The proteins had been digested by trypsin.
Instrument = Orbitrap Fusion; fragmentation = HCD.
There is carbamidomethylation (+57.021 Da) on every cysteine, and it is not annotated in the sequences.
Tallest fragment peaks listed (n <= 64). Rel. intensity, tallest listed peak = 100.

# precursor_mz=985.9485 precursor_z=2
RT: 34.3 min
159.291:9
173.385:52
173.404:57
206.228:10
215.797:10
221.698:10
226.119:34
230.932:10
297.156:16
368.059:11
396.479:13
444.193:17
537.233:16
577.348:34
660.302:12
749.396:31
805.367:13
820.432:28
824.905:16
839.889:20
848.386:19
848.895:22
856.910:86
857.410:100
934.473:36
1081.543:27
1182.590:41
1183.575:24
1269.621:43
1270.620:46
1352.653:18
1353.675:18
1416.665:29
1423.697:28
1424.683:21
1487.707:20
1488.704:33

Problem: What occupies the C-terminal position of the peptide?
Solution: Arginine, i.e. R.

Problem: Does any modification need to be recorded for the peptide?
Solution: Yes, the following: oxidation on M6.

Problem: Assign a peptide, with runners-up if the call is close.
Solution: EEPQAM[+15.9949]STFNAGDAAFLR
Reliability: 99%

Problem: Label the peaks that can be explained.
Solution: 297.16 [internal PQA]; 444.19 [internal PQAM[+15.9949]]; 537.23 [b5-H2O]; 577.35 [y5]; 749.40 [y7]; 820.43 [y8]; 824.91 [y16-CH4SO++]; 848.39 [y16-NH3++]; 848.90 [y16-NH3++ 13C]; 856.91 [y16++]; 857.41 [y16++ 13C]; 934.47 [y9]; 1081.54 [y10]; 1182.59 [y11]; 1269.62 [y12]; 1270.62 [y12 13C]; 1352.65 [y13-CH4SO]; 1416.67 [y13]; 1423.70 [y14-CH4SO]; 1487.71 [y14]; 1488.70 [y14 13C]

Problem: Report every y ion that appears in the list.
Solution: y5, y7, y8, y9, y10, y11, y12, y13, y14 and y16.